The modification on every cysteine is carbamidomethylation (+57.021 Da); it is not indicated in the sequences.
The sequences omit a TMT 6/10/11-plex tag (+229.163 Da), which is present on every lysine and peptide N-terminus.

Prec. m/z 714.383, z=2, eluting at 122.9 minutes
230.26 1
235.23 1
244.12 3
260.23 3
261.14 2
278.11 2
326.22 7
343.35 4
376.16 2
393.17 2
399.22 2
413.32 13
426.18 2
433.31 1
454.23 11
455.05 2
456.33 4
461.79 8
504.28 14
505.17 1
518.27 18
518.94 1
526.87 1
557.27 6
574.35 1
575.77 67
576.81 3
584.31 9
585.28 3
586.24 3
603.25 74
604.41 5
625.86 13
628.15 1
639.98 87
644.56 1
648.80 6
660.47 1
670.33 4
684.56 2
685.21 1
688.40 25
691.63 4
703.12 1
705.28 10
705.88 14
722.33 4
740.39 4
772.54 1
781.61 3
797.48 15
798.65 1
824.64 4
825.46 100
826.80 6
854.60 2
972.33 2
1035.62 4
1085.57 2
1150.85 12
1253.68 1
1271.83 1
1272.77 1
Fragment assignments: y2+ at 278.11; y3+ at 393.17; y5+ at 603.25; y6+ at 740.39; y8+ at 972.33; y9+ at 1085.57; b1+ at 343.35; b2+ at 456.33; b3+ at 557.27; b4+ at 688.40; b5+ at 825.46; b5++ at 413.32; b6++ at 461.79; b7+ at 1035.62; b7++ at 518.27; b8++ at 575.77; b9++ at 639.98; y2-H2O+ at 260.23; y5-NH3+ at 586.24; y6-H2O+ at 722.33; b4-H2O+ at 670.33; a5+ at 797.48; parent-H2O++ at 705.28; y5+ M+1 at 604.41
ID: LLTMHPLDQM
Probability: 0.99
Monoisotopic mass: 1426.7515 Da
Explained intensity: 76%
Bond coverage: 9 of 9
Species: Paratrimastix pyriformis
Residues the ladder does not order: none

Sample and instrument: Organism(s): Paratrimastix pyriformis. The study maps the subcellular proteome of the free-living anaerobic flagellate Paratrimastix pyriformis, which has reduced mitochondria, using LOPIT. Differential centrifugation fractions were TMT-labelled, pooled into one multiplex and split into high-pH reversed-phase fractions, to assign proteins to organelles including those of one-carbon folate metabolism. The sample was digested using trypsin. MS/MS on Orbitrap Fusion, fragmentation by CID. Low-resolution MS/MS; allow 0.5 m/z on fragment masses.